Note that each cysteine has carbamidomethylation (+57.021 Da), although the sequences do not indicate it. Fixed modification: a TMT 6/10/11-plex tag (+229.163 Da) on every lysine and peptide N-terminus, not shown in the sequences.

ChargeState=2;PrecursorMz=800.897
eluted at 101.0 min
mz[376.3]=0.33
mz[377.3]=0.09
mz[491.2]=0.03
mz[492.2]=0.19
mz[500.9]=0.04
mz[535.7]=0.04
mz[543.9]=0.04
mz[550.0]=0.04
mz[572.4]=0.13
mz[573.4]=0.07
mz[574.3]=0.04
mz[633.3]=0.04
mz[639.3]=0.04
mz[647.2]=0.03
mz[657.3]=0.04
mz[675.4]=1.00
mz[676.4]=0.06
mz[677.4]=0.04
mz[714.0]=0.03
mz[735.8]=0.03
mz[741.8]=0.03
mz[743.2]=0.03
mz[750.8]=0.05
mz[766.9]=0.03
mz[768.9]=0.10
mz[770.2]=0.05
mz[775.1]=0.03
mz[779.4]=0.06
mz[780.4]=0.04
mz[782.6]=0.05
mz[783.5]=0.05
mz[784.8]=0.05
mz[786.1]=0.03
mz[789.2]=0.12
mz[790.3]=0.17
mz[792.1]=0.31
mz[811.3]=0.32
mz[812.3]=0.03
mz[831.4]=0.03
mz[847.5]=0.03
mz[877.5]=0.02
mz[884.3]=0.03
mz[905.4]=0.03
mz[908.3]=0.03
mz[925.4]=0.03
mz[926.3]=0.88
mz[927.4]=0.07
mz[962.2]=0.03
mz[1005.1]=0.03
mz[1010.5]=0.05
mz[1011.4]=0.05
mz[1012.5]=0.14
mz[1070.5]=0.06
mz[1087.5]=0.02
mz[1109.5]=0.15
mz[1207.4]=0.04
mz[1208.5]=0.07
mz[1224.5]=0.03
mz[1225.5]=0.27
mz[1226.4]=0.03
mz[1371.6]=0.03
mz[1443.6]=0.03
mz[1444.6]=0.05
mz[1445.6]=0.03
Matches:
#1 FDFGDDPSDK - 99%
Modifications: only the fixed ones
Elemental formula: C66[13C]8H107N13[15N]2O24
Backbone bonds with an ion: 8 of 9
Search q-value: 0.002
Protein match: Fibrinogen gamma chain (FGG, P02679)
Location: 319-328
Organism: Homo sapiens
Precursor neutral mass: 1599.779 Da
Peptide ends: one end was not made by the enzyme
Stretches of unproven order: P7-S8
Identified fragments: 675.4 y4; 926.3 b6; 376.3 y1; 811.3 b5; 792.1 precursor-H2O++; 1225.5 b9; 492.2 b2; 790.3 y5; 1109.5 y8; 927.4 b6 isotope; 676.4 y4 isotope; 639.3 b3; 657.3 y4-H2O; 1226.4 b9 isotope; 908.3 b6-H2O; 1224.5 y9; 812.3 b5 isotope; 905.4 y6; 491.2 y2

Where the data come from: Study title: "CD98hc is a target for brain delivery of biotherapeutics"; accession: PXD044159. organism=Homo sapiens. Protease: trypsin. The spectra come from Orbitrap Fusion, and fragmentation was by CID. Low-resolution MS/MS; allow 0.5 m/z on fragment masses.